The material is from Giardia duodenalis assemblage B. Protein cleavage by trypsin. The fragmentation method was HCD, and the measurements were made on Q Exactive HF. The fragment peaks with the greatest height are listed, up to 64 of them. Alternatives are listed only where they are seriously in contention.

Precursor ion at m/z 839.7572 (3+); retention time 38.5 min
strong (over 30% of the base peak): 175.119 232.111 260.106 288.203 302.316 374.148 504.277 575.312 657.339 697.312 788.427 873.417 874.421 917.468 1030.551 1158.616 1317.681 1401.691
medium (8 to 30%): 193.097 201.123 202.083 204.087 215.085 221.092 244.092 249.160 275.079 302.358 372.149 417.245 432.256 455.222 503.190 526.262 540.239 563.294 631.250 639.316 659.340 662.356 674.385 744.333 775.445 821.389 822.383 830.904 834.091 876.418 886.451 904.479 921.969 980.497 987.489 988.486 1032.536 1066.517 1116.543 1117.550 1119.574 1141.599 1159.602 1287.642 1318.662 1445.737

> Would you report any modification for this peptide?
None.

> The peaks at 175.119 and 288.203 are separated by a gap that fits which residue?
Difference 113.084, in line with leucine or isoleucine (L/I) (residue mass 113.084).

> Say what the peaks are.
175.119 = y1 | 288.203 = y2 | 432.256 = y4 | 563.294 = y5 | 662.356 = y6 | 775.445 = y7 | 904.479 = y8 | 1032.536 = y9 | 1119.574 = y10 | 1317.681 = y12 | 659.340 = y12++ | 1445.737 = y13 | 886.451 = y16++ | 921.969 = y17++ | 1158.616 = y22++ | 202.083 = b2 | 834.091 = p-NH3+++ | 455.222 = PTQQ internal

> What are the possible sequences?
{"NSATTTVAPTQQPTSQELVMGSIR": "99%"}

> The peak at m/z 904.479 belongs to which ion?
The ion observed at m/z 904.479 is y8. It represents the last 8 residues (ELVMGSIR), charge 1+.

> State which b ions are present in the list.
b2.

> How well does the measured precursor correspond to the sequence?
Expected m/z 839.7586; deviation -1.7 ppm.